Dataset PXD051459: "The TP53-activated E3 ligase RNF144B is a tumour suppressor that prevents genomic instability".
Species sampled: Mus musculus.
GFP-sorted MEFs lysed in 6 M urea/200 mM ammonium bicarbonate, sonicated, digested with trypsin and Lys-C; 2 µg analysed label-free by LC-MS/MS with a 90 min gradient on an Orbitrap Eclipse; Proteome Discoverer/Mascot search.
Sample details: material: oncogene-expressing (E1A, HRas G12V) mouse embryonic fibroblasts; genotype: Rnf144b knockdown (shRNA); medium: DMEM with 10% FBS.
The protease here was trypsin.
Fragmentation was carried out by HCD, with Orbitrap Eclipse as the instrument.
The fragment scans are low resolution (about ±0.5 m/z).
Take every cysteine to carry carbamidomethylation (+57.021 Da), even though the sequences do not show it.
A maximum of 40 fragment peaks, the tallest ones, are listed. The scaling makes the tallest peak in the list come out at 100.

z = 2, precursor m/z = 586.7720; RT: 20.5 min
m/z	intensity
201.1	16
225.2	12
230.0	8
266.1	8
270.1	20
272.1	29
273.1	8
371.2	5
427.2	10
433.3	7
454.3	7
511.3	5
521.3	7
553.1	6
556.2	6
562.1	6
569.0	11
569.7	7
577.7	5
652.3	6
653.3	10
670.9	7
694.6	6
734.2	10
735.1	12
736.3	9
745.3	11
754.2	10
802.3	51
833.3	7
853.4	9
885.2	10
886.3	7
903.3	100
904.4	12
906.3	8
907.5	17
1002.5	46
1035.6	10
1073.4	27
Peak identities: y(7) = 745.3, y(8) = 802.3, y(9) = 903.3, y(10) = 1002.5, y(11) = 1073.4, b(3) = 270.1, b(4) = 371.2, parent-H2O 2+ = 577.7, y(9) iso1 = 904.4
Assignment: VAVTGGTHGNEM [good, 90%]
Mods: none
Formula: C47H77N15O18S
Explained intensity: 49%
Cleavages seen: 5 of 11
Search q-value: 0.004
Source protein: N-acyl-aromatic-L-amino acid amidohydrolase (carboxylate-forming) (Acy3, Q91XE4)
Protein's organism: Mus musculus
Residues whose order the peaks leave open: G6-M12